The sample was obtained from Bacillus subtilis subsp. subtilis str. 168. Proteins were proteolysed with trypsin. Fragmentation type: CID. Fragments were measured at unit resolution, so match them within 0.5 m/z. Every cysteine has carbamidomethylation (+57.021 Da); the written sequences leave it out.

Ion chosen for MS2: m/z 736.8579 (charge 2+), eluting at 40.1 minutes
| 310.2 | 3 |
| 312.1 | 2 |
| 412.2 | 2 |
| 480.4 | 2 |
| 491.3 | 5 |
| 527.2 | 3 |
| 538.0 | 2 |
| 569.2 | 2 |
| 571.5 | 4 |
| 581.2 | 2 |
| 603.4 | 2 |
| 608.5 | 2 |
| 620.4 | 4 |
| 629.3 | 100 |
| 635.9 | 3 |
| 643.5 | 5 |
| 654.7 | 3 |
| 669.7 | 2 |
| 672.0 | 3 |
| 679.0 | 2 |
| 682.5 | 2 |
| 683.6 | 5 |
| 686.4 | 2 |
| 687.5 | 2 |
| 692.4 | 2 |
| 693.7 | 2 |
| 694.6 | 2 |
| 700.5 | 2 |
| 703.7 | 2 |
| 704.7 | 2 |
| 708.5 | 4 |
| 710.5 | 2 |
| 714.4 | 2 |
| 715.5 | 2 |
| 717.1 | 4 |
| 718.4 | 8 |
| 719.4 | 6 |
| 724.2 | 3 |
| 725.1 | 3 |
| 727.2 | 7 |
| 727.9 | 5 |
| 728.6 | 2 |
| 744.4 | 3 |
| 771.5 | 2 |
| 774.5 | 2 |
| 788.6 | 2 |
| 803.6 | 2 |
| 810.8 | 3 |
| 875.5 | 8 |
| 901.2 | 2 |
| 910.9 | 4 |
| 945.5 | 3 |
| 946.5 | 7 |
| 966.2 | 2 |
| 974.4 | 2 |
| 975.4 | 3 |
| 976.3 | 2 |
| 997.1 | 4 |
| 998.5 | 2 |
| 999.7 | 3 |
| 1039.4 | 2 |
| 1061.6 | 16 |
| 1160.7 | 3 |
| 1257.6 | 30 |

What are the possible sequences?
TNPVDAMTYAVYK (very strong)

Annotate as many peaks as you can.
{"629.3": "y11²⁺", "1257.6": "y11", "1061.6": "y9", "875.5": "y7", "946.5": "y8", "643.5": "y5", "727.9": "p-H2O²⁺", "975.4": "b9-H2O", "744.4": "y6", "527.2": "b5", "310.2": "y2", "1160.7": "y10", "480.4": "y4", "976.3": "b9-H2O iso1", "412.2": "b4", "581.2": "b6-NH3"}

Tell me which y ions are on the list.
y2, y4, y5, y6, y7, y8, y9, y10 and y11.